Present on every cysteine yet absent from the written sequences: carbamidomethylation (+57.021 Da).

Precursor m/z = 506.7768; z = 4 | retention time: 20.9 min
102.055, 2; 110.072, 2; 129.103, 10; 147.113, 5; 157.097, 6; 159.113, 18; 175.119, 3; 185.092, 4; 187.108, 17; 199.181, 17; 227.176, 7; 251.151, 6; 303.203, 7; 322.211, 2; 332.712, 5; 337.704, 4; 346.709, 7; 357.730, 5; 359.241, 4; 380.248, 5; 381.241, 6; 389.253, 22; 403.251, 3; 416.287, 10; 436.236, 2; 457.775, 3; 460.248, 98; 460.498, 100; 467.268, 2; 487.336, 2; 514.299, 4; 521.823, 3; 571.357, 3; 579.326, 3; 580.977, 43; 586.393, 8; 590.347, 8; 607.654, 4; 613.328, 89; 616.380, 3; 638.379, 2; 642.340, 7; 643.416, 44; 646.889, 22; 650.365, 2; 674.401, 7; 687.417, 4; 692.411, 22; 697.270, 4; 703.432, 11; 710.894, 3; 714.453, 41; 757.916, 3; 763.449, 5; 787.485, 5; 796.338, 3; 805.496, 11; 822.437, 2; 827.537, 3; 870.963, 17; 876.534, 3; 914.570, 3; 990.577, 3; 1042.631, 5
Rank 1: VSPPEDEEVKNLAEKLAR
ID confidence: confident
PTMs: none
Molecular formula: C87H146N24O31
Calculated mass: 2023.0586 Da
Matched intensity: 56%
Source protein: SURP and G-patch domain-containing protein 1 (SUGP1, Q8IWZ8)
Location: 255-272
Neutral mass: 2023.078 Da
Order not shown by the fragments: N11-L12, L16-A17
Ions assigned:
102.055, 2 (imm(E)); 110.072, 2 (?); 129.103, 10 (?); 147.113, 5 (?); 157.097, 6 (?); 159.113, 18 (a2); 175.119, 3 (y1); 185.092, 4 (?); 187.108, 17 (b2); 199.181, 17 (?); 227.176, 7 (?); 251.151, 6 (?); 303.203, 7 (?); 322.211, 2 (?); 332.712, 5 (?); 337.704, 4 (?); 346.709, 7 (?); 357.730, 5 (?); 359.241, 4 (y3); 380.248, 5 (?); 381.241, 6 (y10+++); 389.253, 22 (?); 403.251, 3 (?); 416.287, 10 (?); 436.236, 2 (?); 457.775, 3 (y8++); 460.248, 98 (y16++++); 460.498, 100 (y16++++ isotope); 467.268, 2 (y12+++); 487.336, 2 (y4); 514.299, 4 (?); 521.823, 3 (y9++); 571.357, 3 (y10++); 579.326, 3 (?); 580.977, 43 (y15+++); 586.393, 8 (?); 590.347, 8 (?); 607.654, 4 (?); 613.328, 89 (y16+++); 616.380, 3 (y5); 638.379, 2 (?); 642.340, 7 (y17+++); 643.416, 44 (?); 646.889, 22 (?); 650.365, 2 (?); 674.401, 7 (?); 687.417, 4 (y6); 692.411, 22 (?); 697.270, 4 (internal PPEDEE); 703.432, 11 (?); 710.894, 3 (?); 714.453, 41 (?); 757.916, 3 (y13++); 763.449, 5 (?); 787.485, 5 (?); 796.338, 3 (?); 805.496, 11 (?); 822.437, 2 (y14++); 827.537, 3 (?); 870.963, 17 (y15++); 876.534, 3 (?); 914.570, 3 (?); 990.577, 3 (?); 1042.631, 5 (y9)

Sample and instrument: Species: Homo sapiens. Sample details: clinical group: histologically normal; time: fetal; material: ovary; extract: basic reversed-phase peptide fractionation; method: basic reversed-phase fractionation, LTQ Orbitrap Velos; fraction: 06. Proteolytic enzyme: trypsin. Fragmentation by HCD.